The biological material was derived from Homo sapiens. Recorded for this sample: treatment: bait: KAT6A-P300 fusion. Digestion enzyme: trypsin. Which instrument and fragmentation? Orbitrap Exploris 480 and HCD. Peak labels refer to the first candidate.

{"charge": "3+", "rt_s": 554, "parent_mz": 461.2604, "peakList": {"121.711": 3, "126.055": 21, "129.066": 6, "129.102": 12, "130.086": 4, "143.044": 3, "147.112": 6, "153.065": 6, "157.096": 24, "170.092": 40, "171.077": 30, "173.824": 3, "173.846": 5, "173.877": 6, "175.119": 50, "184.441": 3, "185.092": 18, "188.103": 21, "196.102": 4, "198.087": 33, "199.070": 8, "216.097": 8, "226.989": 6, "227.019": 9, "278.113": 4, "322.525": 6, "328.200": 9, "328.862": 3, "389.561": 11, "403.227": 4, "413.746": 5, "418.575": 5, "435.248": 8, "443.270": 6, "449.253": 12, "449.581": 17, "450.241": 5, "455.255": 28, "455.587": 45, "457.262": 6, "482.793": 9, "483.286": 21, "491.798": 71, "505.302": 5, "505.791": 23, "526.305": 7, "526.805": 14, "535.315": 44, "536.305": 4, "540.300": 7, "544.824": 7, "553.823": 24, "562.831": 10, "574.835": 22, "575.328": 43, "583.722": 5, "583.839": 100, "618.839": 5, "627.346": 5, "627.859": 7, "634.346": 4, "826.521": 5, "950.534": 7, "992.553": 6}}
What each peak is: int. SP-CO (157.096); y1 (175.119); int. SP (185.092); a2 (188.103); b2-H2O (198.087); b2-NH3 (199.070); b2 (216.097); y10(3+) (389.561); y11(3+) (418.575); y7(2+) (443.270); precursor-H2O(3+) (455.255); precursor-NH3(3+) (455.587); y8-H2O(2+) (482.793); y8-NH3(2+) (483.286); y8(2+) (491.798); y9-H2O(2+) (526.305); y9-NH3(2+) (526.805); y9(2+) (535.315); y10-H2O(2+) (574.835); y10-NH3(2+) (575.328); y10(2+) (583.839); y11-NH3(2+) (618.839)
Putative peptide: QSPSPSTRPIRR
Probability: 0.99
Other possibilities: n/a
PTMs: none; Chemical formula: C57H100N22O18; Calculated mass: 1380.7586 Da; Precursor error: +0.6 ppm; Intensity explained: 62%; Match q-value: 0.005; From protein: Serine/arginine repetitive matrix protein 1 (SRRM1, Q8IYB3); Location: 712-723; Protein's organism: Homo sapiens; Precursor neutral mass: 1380.759 Da